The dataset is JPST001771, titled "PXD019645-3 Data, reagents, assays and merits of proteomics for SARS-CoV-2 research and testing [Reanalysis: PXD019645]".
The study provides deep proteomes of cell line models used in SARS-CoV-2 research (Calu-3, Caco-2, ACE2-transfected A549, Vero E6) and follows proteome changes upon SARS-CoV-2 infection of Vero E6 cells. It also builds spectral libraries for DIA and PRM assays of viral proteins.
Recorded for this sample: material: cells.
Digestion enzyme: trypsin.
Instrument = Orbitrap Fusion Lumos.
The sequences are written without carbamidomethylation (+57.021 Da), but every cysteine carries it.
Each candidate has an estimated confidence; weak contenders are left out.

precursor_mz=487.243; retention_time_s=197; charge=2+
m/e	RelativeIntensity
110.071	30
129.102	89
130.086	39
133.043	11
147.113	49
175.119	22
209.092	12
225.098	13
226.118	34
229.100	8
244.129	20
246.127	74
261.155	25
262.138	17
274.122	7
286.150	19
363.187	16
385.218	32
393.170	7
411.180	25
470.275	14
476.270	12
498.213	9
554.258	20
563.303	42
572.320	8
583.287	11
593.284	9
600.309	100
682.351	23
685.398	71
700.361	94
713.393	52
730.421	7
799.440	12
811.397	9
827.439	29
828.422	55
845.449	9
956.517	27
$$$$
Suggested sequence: CLHSLTDK
Confidence: 99%
Competing matches: none found
Mods: only the fixed ones
Elemental formula: C40H68N12O14S
Calculated monoisotopic mass: 972.4699 Da
Matched intensity: 50%
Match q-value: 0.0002
Peak annotations: {"y6": 700.36, "y1-18": 129.10, "a2": 246.13, "y1": 147.11, "y5": 563.30, "y1-17": 130.09, "imm. H": 110.07, "b3": 411.18, "y6-18": 682.35, "y2-18": 244.13, "y2": 262.14, "y3": 363.19, "internal HS": 225.10, "y4": 476.27, "a1": 133.04, "b4": 498.21, "b5-18": 593.28, "b3-18": 393.17, "b2": 274.12}